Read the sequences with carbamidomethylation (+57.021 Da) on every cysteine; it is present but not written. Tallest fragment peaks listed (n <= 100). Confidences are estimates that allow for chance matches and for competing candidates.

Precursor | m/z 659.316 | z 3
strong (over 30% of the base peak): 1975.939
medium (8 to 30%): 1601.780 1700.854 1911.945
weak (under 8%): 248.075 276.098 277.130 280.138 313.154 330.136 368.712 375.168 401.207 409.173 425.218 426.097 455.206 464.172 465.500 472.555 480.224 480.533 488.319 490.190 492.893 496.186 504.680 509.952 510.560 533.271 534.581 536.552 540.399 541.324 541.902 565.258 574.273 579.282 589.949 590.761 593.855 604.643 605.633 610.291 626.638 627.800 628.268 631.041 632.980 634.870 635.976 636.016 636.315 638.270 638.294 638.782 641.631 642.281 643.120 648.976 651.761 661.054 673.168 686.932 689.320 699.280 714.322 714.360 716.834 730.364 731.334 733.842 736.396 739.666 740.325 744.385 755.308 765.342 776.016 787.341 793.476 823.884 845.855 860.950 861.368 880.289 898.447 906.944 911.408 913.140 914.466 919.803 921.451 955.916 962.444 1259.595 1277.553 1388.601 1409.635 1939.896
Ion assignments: y10^2 = 636.315 | y13 = 1601.780 | y14 = 1700.854 | b2 = 276.098 | b3 = 375.168 | b4 = 490.190 | y4-H2O = 541.324 | y9-NH3^2 = 579.282 | y10-NH3^2 = 627.800 | precursor = 1975.939
Leading candidate: M[Oxidation]QVDSKPEELDEIDRR (0.85)
Molecular formula: C80H134N24O32S
Calculated mass: 1974.9317 Da
Cleavages seen: 4 of 15
Protein's organism: Brucella abortus
Order taken from the database: M1-Q2, S5-K6, P7-R16

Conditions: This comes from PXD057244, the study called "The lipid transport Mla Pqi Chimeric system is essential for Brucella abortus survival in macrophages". Organism(s): Brucella abortus. Conditions of this sample: material: cell lysate; extract: Strep-tag affinity pull-down of MpcA (MagStrep XT beads). Enzyme: trypsin. MS used: timsTOF Pro.